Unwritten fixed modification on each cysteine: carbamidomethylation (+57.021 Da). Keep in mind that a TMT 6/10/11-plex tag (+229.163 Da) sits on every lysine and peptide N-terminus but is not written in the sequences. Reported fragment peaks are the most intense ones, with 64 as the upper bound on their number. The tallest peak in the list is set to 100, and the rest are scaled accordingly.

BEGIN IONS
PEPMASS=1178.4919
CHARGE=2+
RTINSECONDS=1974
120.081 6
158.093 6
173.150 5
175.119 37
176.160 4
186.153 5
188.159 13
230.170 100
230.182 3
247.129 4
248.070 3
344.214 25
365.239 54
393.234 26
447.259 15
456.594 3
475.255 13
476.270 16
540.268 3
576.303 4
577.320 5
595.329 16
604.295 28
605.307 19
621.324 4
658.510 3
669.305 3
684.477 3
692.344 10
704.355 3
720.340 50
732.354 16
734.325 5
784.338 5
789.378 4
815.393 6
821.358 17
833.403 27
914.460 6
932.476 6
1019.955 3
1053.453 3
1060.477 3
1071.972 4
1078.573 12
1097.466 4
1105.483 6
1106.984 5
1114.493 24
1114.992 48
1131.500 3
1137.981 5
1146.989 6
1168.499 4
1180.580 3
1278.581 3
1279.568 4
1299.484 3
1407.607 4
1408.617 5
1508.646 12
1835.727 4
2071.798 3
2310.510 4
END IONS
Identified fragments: 175.119 = y1, 734.325 = y6, 821.358 = y7, 1097.466 = y9, 1168.499 = y10, 393.234 = b1, 540.268 = b2, 669.305 = b3, 784.338 = b4, 158.093 = y1-17, 1407.607 = y12-18, 1508.646 = y13-64, 476.270 = b2-64, 720.340 = b4-64, 365.239 = a1, 120.081 = F immonium, 230.170 = cleaved tag, 1408.617 = y12-18 iso1
Possible sequences: {"YM[+15.9949]EDM[+15.9949]EQAFESCQAAER": "almost certain"}
Modifications: oxidation on M2 and oxidation on M5; Formula: C93[13C]4H147N24[15N]O37S3; Precursor error: +1.5 ppm; Bond coverage: 9 of 16; Protein: Protein kinase C and casein kinase II substrate protein 3 (Pacsin3, Q99JB8); Residues: 220-236; Organism: Mus musculus; Precursor neutral mass: 2354.969 Da

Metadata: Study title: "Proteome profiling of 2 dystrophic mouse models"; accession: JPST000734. The material is from Mus musculus. Experimental condition: strain: C57BL/6 background; material: tibialis anterior muscle; health: mixed: healthy and Duchenne muscular dystrophy models; time: 80 weeks of age; multiplexed genotypes: wild type, mdx, mdx52 (3 mice each); fraction: IEF fraction 09. Enzyme used for proteolysis: trypsin. Fragment spectra were generated by HCD and measured on Q Exactive.